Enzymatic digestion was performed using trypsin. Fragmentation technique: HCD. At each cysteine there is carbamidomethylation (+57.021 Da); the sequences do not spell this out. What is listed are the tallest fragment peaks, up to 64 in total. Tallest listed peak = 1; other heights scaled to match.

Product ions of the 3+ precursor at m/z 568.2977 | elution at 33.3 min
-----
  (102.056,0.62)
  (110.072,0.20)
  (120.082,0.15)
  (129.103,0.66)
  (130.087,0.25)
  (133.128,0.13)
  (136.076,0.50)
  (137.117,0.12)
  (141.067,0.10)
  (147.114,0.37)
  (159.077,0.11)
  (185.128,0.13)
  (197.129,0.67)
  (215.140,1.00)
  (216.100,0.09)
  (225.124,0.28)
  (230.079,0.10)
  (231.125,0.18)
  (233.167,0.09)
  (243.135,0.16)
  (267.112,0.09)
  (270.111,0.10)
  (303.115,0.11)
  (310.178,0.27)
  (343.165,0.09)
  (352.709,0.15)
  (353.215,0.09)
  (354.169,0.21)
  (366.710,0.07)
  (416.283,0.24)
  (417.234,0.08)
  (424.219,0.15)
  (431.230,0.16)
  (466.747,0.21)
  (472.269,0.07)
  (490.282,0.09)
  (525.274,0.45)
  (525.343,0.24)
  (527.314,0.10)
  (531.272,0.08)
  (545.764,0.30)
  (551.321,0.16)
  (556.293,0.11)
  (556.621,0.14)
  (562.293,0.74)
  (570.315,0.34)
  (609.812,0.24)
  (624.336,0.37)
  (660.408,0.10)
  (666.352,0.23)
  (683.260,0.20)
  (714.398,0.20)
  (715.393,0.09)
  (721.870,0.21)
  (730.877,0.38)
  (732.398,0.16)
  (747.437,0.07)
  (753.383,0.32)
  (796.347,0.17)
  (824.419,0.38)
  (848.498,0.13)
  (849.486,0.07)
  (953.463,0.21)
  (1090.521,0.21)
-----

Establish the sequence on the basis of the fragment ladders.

Precursor m/z = 568.2977, charge = 3+, neutral mass = 1701.871 Da.

y ions read from the C-terminal end; the starting point is water plus a proton (19.018):
y1 147.114: +128.096 = K
y2 310.178: +163.064 = Y
y3 424.219: +114.041 = N
y4 525.274: +101.055 = T
y5 624.336: +99.062 = V
y6 753.383: +129.047 = E
y7 824.419: +71.036 = A
y8 953.463: +129.044 = E
y9 1090.521: +137.058 = H
From the last y ion up to MH+: 612.36 = a stretch of undetermined residues

Sequence with mass gaps: {612.36}HEAEVTNYK.

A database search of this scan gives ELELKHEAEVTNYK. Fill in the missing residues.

- ELELK: calculated 612.348, observed 612.36
The peptide's calculated mass is 1701.857 Da.

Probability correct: 0.99
Labelled peaks: 147.114 -> y1; 310.178 -> y2; 424.219 -> y3; 525.274 -> y4; 624.336 -> y5; 753.383 -> y6; 824.419 -> y7; 953.463 -> y8; 1090.521 -> y9; 545.764 -> y9++; 609.812 -> y10++; 666.352 -> y11++; 730.877 -> y12++; 243.135 -> b2; 129.103 -> y1-H2O; 130.087 -> y1-NH3; 721.870 -> y12-H2O++; 225.124 -> b2-H2O; 354.169 -> b3-H2O; 732.398 -> b6-H2O; 366.710 -> b6-H2O++; 431.230 -> b7-H2O++; 466.747 -> b8-H2O++; 531.272 -> b9-H2O++; 102.056 -> a1; 215.140 -> a2; 562.293 -> precursor-H2O+++; 216.100 -> internal TN; 267.112 -> internal HE; 110.072 -> Imm-H; 136.076 -> Imm-Y